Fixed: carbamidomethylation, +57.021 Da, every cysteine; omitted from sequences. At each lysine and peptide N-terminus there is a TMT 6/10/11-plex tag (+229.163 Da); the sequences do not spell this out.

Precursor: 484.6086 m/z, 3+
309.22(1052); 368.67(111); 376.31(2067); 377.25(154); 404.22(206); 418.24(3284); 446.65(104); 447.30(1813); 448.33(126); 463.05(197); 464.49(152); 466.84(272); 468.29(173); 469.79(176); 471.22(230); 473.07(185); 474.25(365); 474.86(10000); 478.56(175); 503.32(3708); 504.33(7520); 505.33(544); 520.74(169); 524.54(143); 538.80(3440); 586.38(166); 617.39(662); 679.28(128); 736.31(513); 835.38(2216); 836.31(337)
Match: SCMAGVLGAK, 99%
Mods: only the fixed ones
Molecular formula: C56[13C]8H112N14[15N]2O17S2
Calculated mass: 1450.8042 Da
Mass error: -0.1 ppm
Matched intensity: 93%
Source protein: Fibulin-2 (FBLN2, P98095)
Position in protein: 488-497
Species: Homo sapiens
Precursor neutral mass: 1450.804 Da
Stretches of unproven order: S1-G5
Identified fragments: 309.22 [y4^2+], 376.31 [y1], 377.25 [y1 iso1], 418.24 [b6^2+], 447.30 [y2], 448.33 [y2 iso1], 474.86 [b7^2+], 503.32 [b8^2+], 504.33 [y3], 505.33 [y3 iso1], 538.80 [b9^2+], 617.39 [y4], 736.31 [b5], 835.38 [b6], 836.31 [b6 iso1]

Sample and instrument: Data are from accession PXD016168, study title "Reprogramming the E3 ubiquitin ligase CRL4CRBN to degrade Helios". The sample was sourced from Homo sapiens. Conditions of this sample: run type: fraction series; strain: Jurkat; material: cells; health: T-cell acute lymphoblastic leukemia cell line; time: 4 hours; tmt channels: vehicle (DMSO) x3, ALV1 1 µM, ALV2 1 µM; fraction: 1. Digest: trypsin. Mass spectrometer Orbitrap Fusion Lumos, fragmentation CID. Expect fragment mass errors of up to 0.5 m/z.